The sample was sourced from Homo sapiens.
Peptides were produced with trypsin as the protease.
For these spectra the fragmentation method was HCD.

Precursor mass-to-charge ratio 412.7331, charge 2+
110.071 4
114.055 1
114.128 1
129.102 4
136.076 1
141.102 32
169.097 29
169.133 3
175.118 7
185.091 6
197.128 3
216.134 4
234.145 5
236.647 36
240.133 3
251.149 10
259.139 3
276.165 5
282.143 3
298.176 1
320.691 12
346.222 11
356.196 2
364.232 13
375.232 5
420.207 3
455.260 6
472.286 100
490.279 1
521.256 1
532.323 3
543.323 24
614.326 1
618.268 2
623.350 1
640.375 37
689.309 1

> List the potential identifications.
* [Acetyl]-AAPAPVTR - almost certain, 99%

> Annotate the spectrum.
y1: 175.118
y2: 276.165
y3: 375.232
y4: 472.286
y4++: 236.647
y5: 543.323
y6: 640.375
y6++: 320.691
b1: 114.055
b2: 185.091
b3: 282.143
y2-NH3: 259.139
y4-NH3: 455.260
y6-NH3: 623.350
internal-AP-CO: 141.102
internal-AP: 169.097
internal-PV-CO: 169.133
internal-PV: 197.128
internal-APA: 240.133
internal-PVT: 298.176

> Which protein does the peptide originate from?
Peroxiredoxin-like 2C (PRXL2C, Q7RTV5), residues 2 to 9.